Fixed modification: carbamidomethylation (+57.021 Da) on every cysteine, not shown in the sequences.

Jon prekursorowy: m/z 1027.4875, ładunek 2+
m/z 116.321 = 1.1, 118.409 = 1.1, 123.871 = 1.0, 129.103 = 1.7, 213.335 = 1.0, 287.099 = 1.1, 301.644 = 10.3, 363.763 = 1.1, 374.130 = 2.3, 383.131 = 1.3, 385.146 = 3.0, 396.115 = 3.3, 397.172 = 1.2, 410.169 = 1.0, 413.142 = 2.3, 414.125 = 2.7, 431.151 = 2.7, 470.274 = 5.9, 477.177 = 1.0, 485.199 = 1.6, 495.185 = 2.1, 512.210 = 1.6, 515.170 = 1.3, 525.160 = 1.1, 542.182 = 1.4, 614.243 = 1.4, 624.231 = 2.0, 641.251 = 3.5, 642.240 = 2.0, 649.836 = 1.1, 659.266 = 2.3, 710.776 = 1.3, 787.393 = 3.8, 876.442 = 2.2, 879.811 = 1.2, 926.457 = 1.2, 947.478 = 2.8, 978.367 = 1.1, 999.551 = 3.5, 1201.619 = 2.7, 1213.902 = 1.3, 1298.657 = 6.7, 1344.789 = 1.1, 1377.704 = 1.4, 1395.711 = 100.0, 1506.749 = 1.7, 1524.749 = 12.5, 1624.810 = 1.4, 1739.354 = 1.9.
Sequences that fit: {"GSGNDVEPPSDLVTSEPTPR": "strong, 90%"}
Mods: none; Calculated mass: 2052.9600 Da; Precursor mass error: +0.2 ppm; Measured neutral mass: 2052.960 Da; Residues whose order the peaks leave open: G1-D5, S10-D11, L12-V13, T14-E16, P17-R20
What each peak is: 1395.711 (y13), 1524.749 (y14), 1298.657 (y12), 470.274 (y4), 787.393 (y7), 999.551 (y9), 641.251 (b7-H2O), 1201.619 (y11), 431.151 (b5), 414.125 (b5-NH3), 374.130 (int. SGND), 413.142 (b5-H2O), 659.266 (b7), 642.240 (b7-NH3), 1506.749 (y14-H2O), 512.210 (b6-H2O), 1377.704 (y13-H2O), 397.172 (int. PPSD), 287.099 (int. GND), 649.836 (y12++)

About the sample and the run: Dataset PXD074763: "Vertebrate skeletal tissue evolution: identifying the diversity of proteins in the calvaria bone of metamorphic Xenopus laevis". Species sampled: Xenopus laevis. Stage NF60 calvaria cleaned with collagenase/trypsin and dried, chondroitinase-treated, then extracted sequentially with 4 M guanidine (E1) and 0.5 M EDTA (E2). SP3 cleanup and trypsin digestion, reversed-phase nanoLC on UltiMate 3000 with Q Exactive HF-X, HCD. Sample conditions: material: calvaria bone (frontoparietal); time: stage NF60 (metamorphic tadpole). The peptides result from digestion with trypsin. Instrument | Q Exactive HF-X. The peak lists were processed by MaxQuant, which moves fragments of known charge to their 1+ m/z.